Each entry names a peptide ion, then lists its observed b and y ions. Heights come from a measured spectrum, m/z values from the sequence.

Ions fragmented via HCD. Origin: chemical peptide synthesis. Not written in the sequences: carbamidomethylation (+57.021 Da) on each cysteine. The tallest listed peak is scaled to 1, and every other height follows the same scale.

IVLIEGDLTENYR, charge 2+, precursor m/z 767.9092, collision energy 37
```
- 213.160;1.000 b2
- 1096.491;0.650 y9
- 967.448;0.570 y8
- 795.400;0.420 y6
- 1209.575;0.370 y10
- 326.244;0.320 b3
- 1322.659;0.320 y11
- 452.225;0.170 y3
- 682.315;0.170 y5
- 175.119;0.150 y1
- 581.268;0.110 y4
- 910.427;0.090 y7
```

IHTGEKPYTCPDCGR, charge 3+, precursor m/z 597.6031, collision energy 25
```
- 770.830;1.000 y13^2+
- 251.150;0.448 b2
- 604.251;0.179 y5
- 720.306;0.149 y12^2+
- 1125.445;0.104 y9
- 392.171;0.075 y3
- 594.279;0.060 b10^2+
- 764.281;0.060 y6
- 302.629;0.045 y5^2+
- 352.198;0.045 b3
- 865.329;0.045 y7
- 563.226;0.030 y9^2+
- 691.795;0.030 y11^2+
- 700.319;0.030 b12^2+
- 839.359;0.030 y14^2+
- 666.357;0.015 b6
- 926.473;0.015 b8
```

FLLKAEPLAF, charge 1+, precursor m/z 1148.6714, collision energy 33
```
- 261.160;1.000 b2
- 702.419;0.610 b6
- 573.376;0.560 b5
- 374.244;0.250 b3
- 447.260;0.220 y4
- 502.339;0.140 b4
- 775.435;0.100 y7
- 983.592;0.070 b9
- 237.123;0.050 y2
- 799.471;0.040 b7
- 888.519;0.040 y8
- 912.555;0.040 b8
- 166.086;0.030 y1
- 350.207;0.020 y3
- 576.303;0.020 y5
- 1001.603;0.010 y9
```

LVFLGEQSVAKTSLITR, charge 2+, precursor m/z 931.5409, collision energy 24
```
- 825.465;1.000 y15^2+
- 1389.770;0.500 y13
- 360.228;0.375 b3
- 695.388;0.375 y13^2+
- 751.930;0.375 y14^2+
- 889.547;0.375 y8
- 1075.647;0.375 y10
- 213.160;0.250 b2
- 690.414;0.250 y6
- 818.509;0.250 y7
- 988.615;0.250 y9
- 1203.706;0.250 y11
- 1332.748;0.125 y12
```

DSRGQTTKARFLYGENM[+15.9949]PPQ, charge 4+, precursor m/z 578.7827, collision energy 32
```
- 608.971;1.000 b16^3+
- 341.182;0.720 y3
- 244.129;0.460 y2
- 912.953;0.350 b16^2+
- 657.983;0.310 b17^3+
- 570.957;0.280 b15^3+
- 855.932;0.200 b15^2+
- 651.988;0.080 y17^3+
- 147.076;0.060 y1
- 762.900;0.060 b13^2+
- 681.368;0.050 b12^2+
- 791.410;0.040 b14^2+
- 986.471;0.030 b17^2+
- 527.943;0.020 b14^3+
- 508.935;0.010 b13^3+
- 544.247;0.010 b5
- 551.292;0.010 b10^2+
- 746.343;0.010 b7
```

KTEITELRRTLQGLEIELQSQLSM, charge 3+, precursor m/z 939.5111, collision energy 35
```
- 1006.063;1.000 b17^2+
- 237.090;0.680 y2
- 1062.605;0.610 b18^2+
- 1126.634;0.520 b19^2+
- 1234.179;0.490 b21^2+
- 150.058;0.330 y1
- 884.999;0.310 b15^2+
- 1127.653;0.280 b9
- 1170.150;0.240 b20^2+
- 941.541;0.230 b16^2+
- 350.174;0.120 y3
- 478.233;0.110 y4
- 1290.721;0.060 b22^2+
- 702.367;0.040 b6
- 230.150;0.030 b2
- 820.478;0.030 b14^2+
```

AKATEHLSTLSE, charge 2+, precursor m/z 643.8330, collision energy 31
```
- 235.092;1.000 y2
- 148.060;0.840 y1
- 939.489;0.300 b9
- 470.248;0.290 b9^2+
- 200.139;0.270 b2
- 1052.573;0.270 b10
- 570.306;0.260 b11^2+
- 526.790;0.220 b10^2+
- 751.410;0.210 b7
- 638.326;0.180 b6
- 1087.527;0.180 y10
- 786.399;0.160 y7
- 838.442;0.120 b8
- 348.177;0.090 y3
- 1139.605;0.090 b11
- 419.725;0.070 b8^2+
- 271.176;0.060 b3
- 501.267;0.060 b5
- 376.208;0.050 b7^2+
- 449.224;0.050 y4
- 608.314;0.050 y11^2+
```

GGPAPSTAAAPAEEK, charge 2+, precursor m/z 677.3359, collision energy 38
```
- 212.103;1.000 b3
- 573.288;0.940 y5
- 644.325;0.230 y6
- 1071.532;0.210 y11
- 283.140;0.140 b4
- 715.362;0.140 y7
- 276.155;0.110 y2
- 974.479;0.110 y10
- 786.399;0.100 y8
- 405.198;0.090 y3
- 887.447;0.090 y9
- 147.113;0.060 y1
- 476.235;0.050 y4
- 536.269;0.050 y11^2+
- 380.193;0.020 b5
- 1142.569;0.020 y12
- 115.050;0.010 b2
```